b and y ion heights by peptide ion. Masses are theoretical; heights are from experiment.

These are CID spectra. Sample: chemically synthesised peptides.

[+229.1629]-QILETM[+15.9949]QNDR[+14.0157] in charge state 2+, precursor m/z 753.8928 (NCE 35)
304.162,20 y2
358.229,350 b1
418.204,20 y3
471.313,320 b2
546.263,50 y4
584.397,280 b3
693.298,150 y5
713.440,1000 b4
794.346,210 y6
814.487,150 b5
923.389,140 y7
961.523,60 b6
1036.473,270 y8
1089.581,50 b7
1149.557,180 y9
1203.624,40 b8
1318.651,410 b9

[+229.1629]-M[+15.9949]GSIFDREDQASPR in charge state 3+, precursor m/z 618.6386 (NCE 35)
479.739,833 y8++
558.299,833 y5
591.295,500 b8++
648.808,1000 b9++
791.872,167 b12++
896.439,167 b6

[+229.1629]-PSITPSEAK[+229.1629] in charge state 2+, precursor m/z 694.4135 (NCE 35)
376.276,260 y1
414.255,250 b2
431.248,40 y6++
447.313,440 y2
487.790,20 y7++
527.339,410 b3
531.306,10 y8++
576.355,60 y3
628.387,710 b4
663.387,580 y4
725.440,40 b5
760.440,1000 y5
812.472,40 b6
861.488,670 y6
941.514,290 b7
974.572,130 y7
1012.551,100 b8
1061.604,100 y8

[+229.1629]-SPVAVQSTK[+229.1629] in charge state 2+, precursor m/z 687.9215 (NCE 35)
317.202,520 b1
376.276,440 y1
414.255,50 b2
431.763,40 y6++
477.323,140 y2
513.323,160 b3
529.824,160 y8++
564.355,240 y3
584.361,370 b4
683.429,10 b5
692.414,70 y4
791.482,270 y5
811.488,120 b6
862.520,250 y6
898.520,90 b7
961.588,70 y7
999.567,110 b8
1058.641,1000 y8

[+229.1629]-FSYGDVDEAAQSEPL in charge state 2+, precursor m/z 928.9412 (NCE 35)
377.239,30 b1
445.229,30 y4
464.271,20 b2
573.288,50 y5
627.334,30 b3
644.325,40 y6
684.355,20 b4
715.362,40 y7
799.382,60 b5
844.405,30 y8
898.451,150 b6
959.432,30 y9
1013.478,40 b7
1142.520,120 b8
1213.557,170 b9
1230.548,20 y12
1284.595,190 b10
1393.612,10 y13
1412.653,140 b11
1480.644,10 y14
1499.685,60 b12
1628.728,1000 b13

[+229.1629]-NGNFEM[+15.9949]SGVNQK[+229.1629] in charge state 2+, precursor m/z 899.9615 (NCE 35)
344.213,267 b1
376.276,467 y1
401.235,133 b2
504.334,267 y2
515.278,400 b3
618.377,800 y3
662.346,400 b4
717.446,200 y4
728.359,133 y11++
774.467,533 y5
791.389,1000 b5
861.499,733 y6
938.424,200 b6
1008.535,467 y7
1025.456,133 b7
1082.477,133 b8
1137.577,267 y8
1181.546,333 b9
1284.646,133 y9
1295.589,200 b10
1423.647,267 b11
1455.710,133 y11

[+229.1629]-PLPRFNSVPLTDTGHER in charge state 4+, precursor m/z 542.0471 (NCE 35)
175.119,20 y1
221.114,70 y3++
249.625,30 y4++
300.148,210 y5++
304.162,50 y2
342.505,20 y9+++
347.234,50 b4++
357.662,50 y6++
375.528,20 y10+++
408.186,80 y7++
440.307,20 b2
441.220,100 y3
442.553,40 y12+++
464.728,20 y8++
477.790,60 b6++
491.576,20 y13+++
498.242,230 y4
513.254,180 y9++
521.306,430 b7++
562.788,20 y10++
570.840,1000 b8++
575.960,20 y15+++
599.290,170 y5
606.304,20 y11++
613.655,10 y16+++
619.366,140 b9++
621.342,60 b15+++
663.326,30 y12++
664.356,80 b16+++
675.908,540 b10++
693.461,30 b4
714.317,170 y6
726.432,140 b11++
736.860,20 y13++
783.946,450 b12++
815.364,150 y7
834.470,30 b13++
863.437,40 y15++
928.448,30 y8
1025.501,30 y9
1140.673,20 b8

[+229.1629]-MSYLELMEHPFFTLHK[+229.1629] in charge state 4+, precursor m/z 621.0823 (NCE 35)
188.642,20 y1++
243.160,50 y4+++
257.171,270 y2++
313.713,50 y3++
361.211,10 b1
364.237,140 y4++
373.557,20 y7+++
376.276,510 y1
419.243,140 y8+++
437.771,50 y5++
448.243,20 b2
462.257,40 y9+++
505.938,180 y10+++
511.305,70 y6++
513.335,500 y2
543.632,380 y11+++
559.832,1000 y7++
586.646,80 y12+++
611.306,260 b3
626.419,40 y3
628.361,100 y8++
678.695,20 y14+++
682.333,270 b9++
692.882,350 y9++
702.685,90 b15+++
707.706,30 y15+++
724.390,170 b4
727.466,70 y4
730.859,30 b10++
758.403,390 y10++
804.394,70 b11++
814.945,110 y11++
853.433,550 b5
874.535,100 y5
877.928,120 b12++
879.466,80 y12++
928.452,130 b13++
966.517,190 b6
984.994,230 b14++
1021.603,30 y6
1097.557,50 b7
1118.656,40 y7
1226.600,130 b8
1363.659,20 b9

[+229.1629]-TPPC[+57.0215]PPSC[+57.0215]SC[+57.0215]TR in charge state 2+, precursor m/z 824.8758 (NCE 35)
331.218,140 b1
434.176,10 y7++
482.702,40 y8++
562.718,40 y9++
611.244,30 y10++
659.771,1000 y11++
683.260,20 y5
685.354,90 b4
770.292,20 y6
867.345,30 y7
964.398,150 y8
1124.428,20 y9
1221.481,50 y10
1318.534,440 y11
1474.633,10 b11

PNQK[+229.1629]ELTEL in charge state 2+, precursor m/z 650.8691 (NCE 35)
212.103,40 b2
261.145,20 y2
340.162,90 b3
349.213,70 b4++
362.192,70 y3
413.735,120 b5++
470.277,350 b6++
475.276,30 y4
520.801,350 b7++
545.321,30 y7++
585.322,1000 b8++
602.343,210 y8++
604.319,50 y5
697.419,160 b4
826.462,160 b5
939.546,260 b6
961.577,70 y6
1040.594,60 b7
1089.635,60 y7